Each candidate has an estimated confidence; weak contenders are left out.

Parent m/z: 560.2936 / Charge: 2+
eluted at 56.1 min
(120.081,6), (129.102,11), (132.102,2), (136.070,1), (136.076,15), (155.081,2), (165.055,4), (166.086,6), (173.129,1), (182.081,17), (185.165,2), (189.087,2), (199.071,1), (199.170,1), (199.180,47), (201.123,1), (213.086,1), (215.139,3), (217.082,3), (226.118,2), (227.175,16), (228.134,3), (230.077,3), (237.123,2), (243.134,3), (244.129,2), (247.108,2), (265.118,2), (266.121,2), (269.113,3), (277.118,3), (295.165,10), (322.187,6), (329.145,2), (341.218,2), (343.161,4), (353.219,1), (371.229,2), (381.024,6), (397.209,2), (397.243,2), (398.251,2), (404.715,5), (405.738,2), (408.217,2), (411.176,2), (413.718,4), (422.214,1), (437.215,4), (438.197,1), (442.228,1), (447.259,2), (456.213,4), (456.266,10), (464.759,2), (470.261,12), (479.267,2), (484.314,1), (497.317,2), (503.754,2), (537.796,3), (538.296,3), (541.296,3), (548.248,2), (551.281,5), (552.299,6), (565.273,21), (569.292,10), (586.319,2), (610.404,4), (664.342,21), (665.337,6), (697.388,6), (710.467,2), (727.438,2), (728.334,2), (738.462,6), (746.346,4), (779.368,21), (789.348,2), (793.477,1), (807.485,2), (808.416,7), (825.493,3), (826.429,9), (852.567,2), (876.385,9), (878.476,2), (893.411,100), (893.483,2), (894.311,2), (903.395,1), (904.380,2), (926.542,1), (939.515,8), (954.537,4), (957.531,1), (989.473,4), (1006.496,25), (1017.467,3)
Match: ILNDVQDRF - 0.99
Modifications: none
Molecular formula: C49H78N14O16
Theoretical neutral mass: 1118.5720 Da
Mass error: +0.6 ppm
Residues whose order the peaks leave open: none
Peak assignments: 166.086: y1 | 322.187: y2 | 437.215: y3 | 565.273: y4 | 664.342: y5 | 779.368: y6 | 893.411: y7 | 1006.496: y8 | 503.754: y8(2+) | 227.175: b2 | 341.218: b3 | 548.248: y4-NH3 | 876.385: y7-NH3 | 989.473: y8-NH3 | 199.180: a2 | 228.134: internal LN | 230.077: internal ND | 329.145: internal NDV | 343.161: internal LND | 442.228: internal LNDV | 120.081: imm F

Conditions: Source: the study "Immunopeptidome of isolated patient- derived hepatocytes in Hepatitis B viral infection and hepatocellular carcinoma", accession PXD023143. The sample material stems from Homo sapiens. Sample conditions: extract: HLA-I bound peptides (immunoprecipitation). Proteolytic digestion was not part of the sample preparation. Precursors were fragmented using HCD; instrument: Orbitrap Fusion Lumos.